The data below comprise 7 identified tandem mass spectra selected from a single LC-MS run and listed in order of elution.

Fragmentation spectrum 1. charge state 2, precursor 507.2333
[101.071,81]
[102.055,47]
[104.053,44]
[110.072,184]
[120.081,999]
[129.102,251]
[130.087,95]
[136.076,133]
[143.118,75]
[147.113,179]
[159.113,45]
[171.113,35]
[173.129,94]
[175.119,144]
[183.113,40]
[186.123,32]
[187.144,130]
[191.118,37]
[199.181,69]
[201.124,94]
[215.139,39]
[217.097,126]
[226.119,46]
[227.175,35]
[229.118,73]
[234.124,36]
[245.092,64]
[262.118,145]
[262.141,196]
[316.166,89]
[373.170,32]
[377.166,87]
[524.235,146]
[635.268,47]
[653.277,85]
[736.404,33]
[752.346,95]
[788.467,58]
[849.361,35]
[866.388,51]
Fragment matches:
147.113  y1 +K
262.141  y2 +D
377.166  y3 +D
524.235  y4 +F
653.277  y5 +E
752.346  y6 +V
866.388  y7 +N
262.118  b2 +FN
129.102  y1-H2O
130.087  y1-NH3
635.268  y5-H2O
849.361  y7-NH3
245.092  b2-NH3
234.124  a2
201.124  int. VE-CO
229.118  int. VE
102.055  imm E
120.081  imm F
Putative IDs:
* FNVEFDDK, near certain
Error: +1.8 ppm; Intensity explained: 63%; Cleavages seen: 7 of 7

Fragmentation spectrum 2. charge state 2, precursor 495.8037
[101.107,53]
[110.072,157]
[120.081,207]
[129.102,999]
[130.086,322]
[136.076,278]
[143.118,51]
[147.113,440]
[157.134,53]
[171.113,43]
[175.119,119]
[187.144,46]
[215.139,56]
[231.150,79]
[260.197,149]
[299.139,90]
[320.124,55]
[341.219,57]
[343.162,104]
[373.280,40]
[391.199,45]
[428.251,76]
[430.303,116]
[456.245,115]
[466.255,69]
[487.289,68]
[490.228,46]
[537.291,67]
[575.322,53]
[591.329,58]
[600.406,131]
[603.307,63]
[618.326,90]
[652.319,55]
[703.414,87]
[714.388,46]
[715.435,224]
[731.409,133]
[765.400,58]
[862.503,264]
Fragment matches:
147.113  y1 +K
260.197  y2 +I
373.280  y3 +L
430.303  y4 +G
600.406  y6 +GI
715.435  y7 +D
862.503  y8 +F
391.199  b3 +KFD
618.326  b6 +GIG
731.409  b7 +L
129.102  y1-H2O
130.086  y1-NH3
714.388  b7-NH3
101.107  a1
703.414  a7
487.289  prec-NH3^2
143.118  int. GI-CO
171.113  int. GI
320.124  int. FDG
341.219  int. GIGL
343.162  int. DGIG
120.081  imm F
Putative IDs:
* KFDGIGLIK, near certain
Error: +1.9 ppm; Intensity explained: 71%; Cleavages seen: 7 of 8

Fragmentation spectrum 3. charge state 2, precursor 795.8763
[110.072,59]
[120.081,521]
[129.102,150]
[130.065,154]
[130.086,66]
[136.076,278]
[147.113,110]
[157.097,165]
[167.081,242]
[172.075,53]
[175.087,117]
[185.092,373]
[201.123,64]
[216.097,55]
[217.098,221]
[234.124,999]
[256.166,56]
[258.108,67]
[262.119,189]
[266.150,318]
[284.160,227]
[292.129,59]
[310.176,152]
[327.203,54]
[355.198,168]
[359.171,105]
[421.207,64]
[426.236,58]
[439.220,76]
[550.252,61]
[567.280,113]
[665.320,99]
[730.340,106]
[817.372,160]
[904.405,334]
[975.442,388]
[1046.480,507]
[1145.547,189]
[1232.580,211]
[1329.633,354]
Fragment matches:
147.113  y1 +K
310.176  y2 +Y
439.220  y3 +E
567.280  y4 +Q
730.340  y5 +Y
817.372  y6 +S
904.405  y7 +S
975.442  y8 +A
1046.480  y9 +A
1145.547  y10 +V
1232.580  y11 +S
1329.633  y12 +P
665.320  y12^2
262.119  b2 +NF
359.171  b3 +P
129.102  y1-H2O
130.086  y1-NH3
421.207  y3-H2O
550.252  y4-NH3
234.124  a2
157.097  int. PS-CO
167.081  int. PS-H2O
185.092  int. PS
258.108  int. QE
266.150  int. PSV-H2O
284.160  int. PSV
292.129  int. YQ
355.198  int. PSVA
426.236  int. PSVAA
120.081  imm F
136.076  imm Y
Putative IDs:
* NFPSVAASSYQEYK, near certain
Error: +1.2 ppm; Intensity explained: 89%; Cleavages seen: 12 of 13

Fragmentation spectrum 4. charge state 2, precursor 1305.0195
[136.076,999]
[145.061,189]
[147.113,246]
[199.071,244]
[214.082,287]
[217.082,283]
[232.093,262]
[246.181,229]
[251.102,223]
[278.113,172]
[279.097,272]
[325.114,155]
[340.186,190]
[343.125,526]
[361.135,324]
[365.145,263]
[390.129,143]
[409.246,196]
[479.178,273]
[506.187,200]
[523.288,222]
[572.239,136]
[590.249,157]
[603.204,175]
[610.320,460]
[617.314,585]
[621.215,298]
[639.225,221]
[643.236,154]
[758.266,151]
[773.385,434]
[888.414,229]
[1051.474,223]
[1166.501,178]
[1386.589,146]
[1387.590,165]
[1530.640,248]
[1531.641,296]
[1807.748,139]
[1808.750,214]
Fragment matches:
147.113  y1 +K
246.181  y2 +V
409.246  y3 +Y
523.288  y4 +N
610.320  y5 +S
773.385  y6 +Y
888.414  y7 +D
1051.474  y8 +Y
1166.501  y9 +D
1386.589  y11 +GY
1530.640  y13 +GS
1807.748  y16 +GGY
145.061  b2 +SG
232.093  b3 +S
361.135  b4 +E
639.225  b6 +YD
214.082  b3-H2O
343.125  b4-H2O
506.187  b5-H2O
621.215  b6-H2O
199.071  int. SE-H2O
217.082  int. SE
251.102  int. YS
278.113  int. NY
279.097  int. YD
365.145  int. YSN
136.076  imm Y
1387.590  y11+i
1531.641  y13+i
1808.750  y16+i
Putative IDs:
* SGSEYDYGGYGSGYDYDYSNYVK, near certain
Error: +2.1 ppm; Intensity explained: 80%; Cleavages seen: 16 of 22

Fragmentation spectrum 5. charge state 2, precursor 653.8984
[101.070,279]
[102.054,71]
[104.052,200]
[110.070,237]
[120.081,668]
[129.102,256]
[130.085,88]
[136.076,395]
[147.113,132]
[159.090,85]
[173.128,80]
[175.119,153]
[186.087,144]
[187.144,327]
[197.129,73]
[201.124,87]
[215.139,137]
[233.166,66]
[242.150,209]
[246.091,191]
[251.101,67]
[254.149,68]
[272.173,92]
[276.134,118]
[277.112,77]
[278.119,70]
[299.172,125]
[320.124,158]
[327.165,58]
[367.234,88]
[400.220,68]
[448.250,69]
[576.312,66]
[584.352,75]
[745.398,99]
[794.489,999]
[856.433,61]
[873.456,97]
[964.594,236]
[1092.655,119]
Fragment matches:
175.119  y1 +R
272.173  y2 +P
584.352  y5 +AQL
964.594  y9
1092.655  y10 +Q
215.139  b2 +TL
400.220  b4 +QG
197.129  b2-H2O
187.144  a2
299.172  int. LQG
101.070  imm Q
Putative IDs:
* TLQGLPLAQLPR, near certain
Error: +4.1 ppm; Intensity explained: 25%; Cleavages seen: 6 of 11

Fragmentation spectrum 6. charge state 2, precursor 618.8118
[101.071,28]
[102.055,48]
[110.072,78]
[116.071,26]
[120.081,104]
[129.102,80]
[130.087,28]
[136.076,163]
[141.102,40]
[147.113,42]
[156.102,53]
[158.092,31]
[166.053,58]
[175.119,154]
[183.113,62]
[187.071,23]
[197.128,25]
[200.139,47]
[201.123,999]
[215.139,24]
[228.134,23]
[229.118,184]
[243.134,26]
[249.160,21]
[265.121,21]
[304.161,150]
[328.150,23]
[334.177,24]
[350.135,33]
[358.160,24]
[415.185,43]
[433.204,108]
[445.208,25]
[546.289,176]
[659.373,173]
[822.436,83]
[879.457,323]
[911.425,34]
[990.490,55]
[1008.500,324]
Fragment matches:
175.119  y1 +R
304.161  y2 +E
433.204  y3 +E
546.289  y4 +L
659.373  y5 +L
822.436  y6 +Y
879.457  y7 +G
1008.500  y8 +E
229.118  b2 +DI
358.160  b3 +E
415.185  b4 +G
158.092  y1-NH3
990.490  y8-H2O
201.123  a2
187.071  int. EG
215.139  int. IE-CO
243.134  int. IE
334.177  int. GYL
350.135  int. EGY
102.055  imm E
136.076  imm Y
Putative IDs:
* DIEGYLLEER, near certain
Error: +4.6 ppm; Intensity explained: 80%; Cleavages seen: 8 of 9

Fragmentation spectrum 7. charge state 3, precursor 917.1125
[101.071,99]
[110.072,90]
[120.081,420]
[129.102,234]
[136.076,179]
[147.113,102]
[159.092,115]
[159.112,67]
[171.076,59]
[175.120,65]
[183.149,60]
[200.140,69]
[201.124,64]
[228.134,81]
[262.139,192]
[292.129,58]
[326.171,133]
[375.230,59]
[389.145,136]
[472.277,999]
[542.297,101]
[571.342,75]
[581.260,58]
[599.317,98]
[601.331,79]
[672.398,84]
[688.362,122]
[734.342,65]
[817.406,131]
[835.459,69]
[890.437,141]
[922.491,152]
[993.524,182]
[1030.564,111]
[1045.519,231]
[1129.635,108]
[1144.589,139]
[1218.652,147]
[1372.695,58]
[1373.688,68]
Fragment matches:
147.113  y1 +K
262.139  y2 +D
375.230  y3 +L
472.277  y4 +P
571.342  y5 +V
672.398  y6 +T
835.459  y7 +Y
922.491  y8 +S
993.524  y9 +A
734.342  b6
890.437  b8 +GV
129.102  y1-H2O
201.124  int. VT
326.171  int. PLD
120.081  imm F
136.076  imm Y
Putative IDs:
* KNENTFGVTSTFDDSLASYTVPLDK, very likely
Error: +1.0 ppm; Intensity explained: 57%; Cleavages seen: 11 of 24

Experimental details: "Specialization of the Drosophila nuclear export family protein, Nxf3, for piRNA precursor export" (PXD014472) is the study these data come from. The sample analysed here came from Drosophila melanogaster. Ovaries from about 100 w1118 flies lysed in RIPA buffer, Nxf3 immunoprecipitated with an antibody on protein A/G magnetic beads, trypsin-digested on beads, analysed on a Q Exactive HF and searched with SequestHT in Proteome Discoverer 2.2. Experimental condition: strain: w1118; material: ovary; genotype: wild type (control); time: 3-5 days old; treatment: Nxf3 immunoprecipitation; extract: anti-Nxf3 immunoprecipitate, on-bead trypsin digest. For digestion, trypsin was used. Run on Q Exactive HF, fragmented with HCD.